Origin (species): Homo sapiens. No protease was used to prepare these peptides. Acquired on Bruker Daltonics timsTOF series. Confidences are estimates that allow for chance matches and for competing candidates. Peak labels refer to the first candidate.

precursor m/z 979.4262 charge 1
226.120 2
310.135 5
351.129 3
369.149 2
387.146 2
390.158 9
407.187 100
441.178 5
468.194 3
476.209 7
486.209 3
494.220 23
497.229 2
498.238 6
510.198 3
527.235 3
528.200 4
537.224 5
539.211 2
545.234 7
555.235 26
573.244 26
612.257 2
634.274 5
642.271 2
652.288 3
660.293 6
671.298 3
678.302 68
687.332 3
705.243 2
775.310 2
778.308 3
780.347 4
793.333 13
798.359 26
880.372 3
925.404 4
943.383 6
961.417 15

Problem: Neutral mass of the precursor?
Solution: 978.419 Da; that is (m/z − 1.00728) times 1.

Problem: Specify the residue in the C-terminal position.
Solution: Y = tyrosine.

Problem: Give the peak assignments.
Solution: 226.12: int PQ; 310.14: y2; 387.15: int SDPS; 407.19: y3; 468.19: b5-H2O; 476.21: y4-H2O; 486.21: b5; 494.22: y4; 497.23: int PSSPQ; 555.24: b6-H2O; 573.24: b6; 652.29: b7-H2O; 660.29: y6-H2O; 678.30: y6; 775.31: y7-H2O; 780.35: b8-H2O; 793.33: y7; 798.36: b8; 880.37: y8; 961.42: precursor-H2O

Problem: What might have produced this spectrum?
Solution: VSDPSSPQY
Posterior probability: 99%